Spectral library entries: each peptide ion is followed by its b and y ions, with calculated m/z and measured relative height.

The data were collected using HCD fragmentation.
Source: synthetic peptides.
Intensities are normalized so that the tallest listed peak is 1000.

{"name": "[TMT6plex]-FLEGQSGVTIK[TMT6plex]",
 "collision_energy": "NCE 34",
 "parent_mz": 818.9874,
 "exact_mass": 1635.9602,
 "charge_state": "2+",
 "masses": [376.276, 377.239, 489.360, 490.323, 590.407, 619.365, 630.872, 676.387, 689.476, 746.497, 804.445, 833.529, 891.477, 948.499, 961.588, 1018.609, 1047.567, 1147.652, 1148.615, 1260.736, 1261.699],
 "heights": [1000, 830, 340, 480, 600, 740, 10, 200, 100, 300, 390, 450, 210, 220, 70, 470, 290, 260, 310, 270, 220],
 "annotation": ["y1+", "b1+", "y2+", "b2+", "y3+", "b3+", "y10++", "b4+", "y4+", "y5+", "b5+", "y6+", "b6+", "b7+", "y7+", "y8+", "b8+", "y9+", "b9+", "y10+", "b10+"]}

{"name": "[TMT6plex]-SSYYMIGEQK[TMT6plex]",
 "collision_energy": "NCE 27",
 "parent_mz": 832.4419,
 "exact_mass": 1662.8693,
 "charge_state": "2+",
 "masses": [317.202, 376.276, 404.234, 504.334, 567.298, 633.377, 690.398, 730.361, 803.482, 861.401, 934.523, 974.485, 1031.507, 1097.586, 1160.550, 1260.650, 1347.682],
 "heights": [230, 490, 210, 460, 310, 130, 1000, 340, 450, 600, 350, 520, 100, 340, 310, 160, 190],
 "annotation": ["b1+", "y1+", "b2+", "y2+", "b3+", "y3+", "y4+", "b4+", "y5+", "b5+", "y6+", "b6+", "b7+", "y7+", "b8+", "y8+", "y9+"]}

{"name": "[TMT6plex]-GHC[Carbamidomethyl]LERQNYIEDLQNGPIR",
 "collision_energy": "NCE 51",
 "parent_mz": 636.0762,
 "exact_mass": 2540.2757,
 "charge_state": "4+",
 "masses": [175.119, 193.132, 212.629, 221.642, 287.192, 288.203, 292.644, 349.186, 370.861, 385.256, 408.875, 413.708, 424.251, 442.277, 491.758, 555.787, 556.320, 577.812, 582.281, 584.281, 612.809, 684.379, 694.341, 697.365, 797.463, 826.408, 872.917, 912.490, 1041.532, 1224.610],
 "heights": [760, 50, 120, 30, 360, 170, 270, 80, 40, 200, 70, 130, 520, 480, 370, 190, 530, 30, 30, 230, 1000, 220, 100, 120, 80, 160, 40, 70, 50, 30],
 "annotation": ["y1+", "y3++", "b2++", "y4++", "b1+", "y2+", "b3++", "b4++", "b7+++", "y3+", "b8+++", "b5++", "b2+", "y4+", "b6++", "b7++", "y5+", "y10++", "b12+++", "b3+", "b8++", "y6+", "b9++", "b4+", "y7+", "b5+", "b12++", "y8+", "y9+", "b8+"]}

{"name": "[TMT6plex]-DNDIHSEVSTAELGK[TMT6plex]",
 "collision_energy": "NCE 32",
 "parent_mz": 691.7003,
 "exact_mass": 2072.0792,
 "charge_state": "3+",
 "masses": [345.197, 376.276, 412.709, 433.297, 456.225, 459.240, 520.746, 546.381, 570.280, 574.267, 613.796, 664.320, 675.424, 687.351, 693.875, 699.839, 746.461, 764.360, 820.902, 824.410, 847.509, 911.442, 934.541, 1033.609, 1040.485, 1139.553, 1162.652, 1226.585, 1249.684],
 "heights": [30, 180, 380, 770, 330, 10, 1000, 490, 710, 590, 220, 90, 510, 430, 40, 90, 410, 370, 70, 160, 270, 20, 550, 160, 50, 40, 70, 20, 110],
 "annotation": ["b1+", "y1+", "b5++", "y2+", "b6++", "b2+", "b7++", "y3+", "b8++", "b3+", "b9++", "b10++", "y4+", "b4+", "y11++", "b11++", "y5+", "b12++", "b13++", "b5+", "y6+", "b6+", "y7+", "y8+", "b7+", "b8+", "y9+", "b9+", "y10+"]}

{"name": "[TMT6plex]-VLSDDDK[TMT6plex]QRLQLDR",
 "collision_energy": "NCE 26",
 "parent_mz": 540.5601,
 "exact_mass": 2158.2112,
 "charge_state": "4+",
 "masses": [175.119, 329.239, 403.230, 429.268, 442.323, 464.770, 467.611, 505.953, 531.289, 543.651, 573.306, 586.337, 611.001, 616.350, 624.031, 644.382, 662.374, 680.380, 758.426, 759.409, 874.436],
 "heights": [360, 50, 20, 740, 20, 10, 740, 840, 50, 20, 10, 50, 90, 80, 60, 440, 1000, 30, 20, 260, 240],
 "annotation": ["y1+", "b1+", "y3+", "y8+++", "b2+", "y7++", "y9+++", "y10+++", "y4+", "b10+++", "y12+++", "b11+++", "y13+++", "b7++", "b12+++", "b4+", "b13+++", "b8++", "y10++", "b5+", "b6+"]}

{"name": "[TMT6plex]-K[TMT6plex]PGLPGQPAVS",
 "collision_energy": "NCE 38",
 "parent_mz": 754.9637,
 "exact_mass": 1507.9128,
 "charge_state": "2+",
 "masses": [205.118, 276.155, 373.208, 476.323, 504.834, 568.863, 587.428, 617.390, 652.908, 655.341, 702.442, 741.502, 854.586, 922.499, 1008.661, 1136.719],
 "heights": [50, 10, 150, 20, 140, 1000, 450, 60, 370, 30, 50, 50, 200, 10, 50, 150],
 "annotation": ["y2+", "y3+", "y4+", "b5++", "b6++", "b7++", "b1+", "b8++", "b9++", "y7+", "b10++", "b3+", "b4+", "y10+", "b6+", "b7+"]}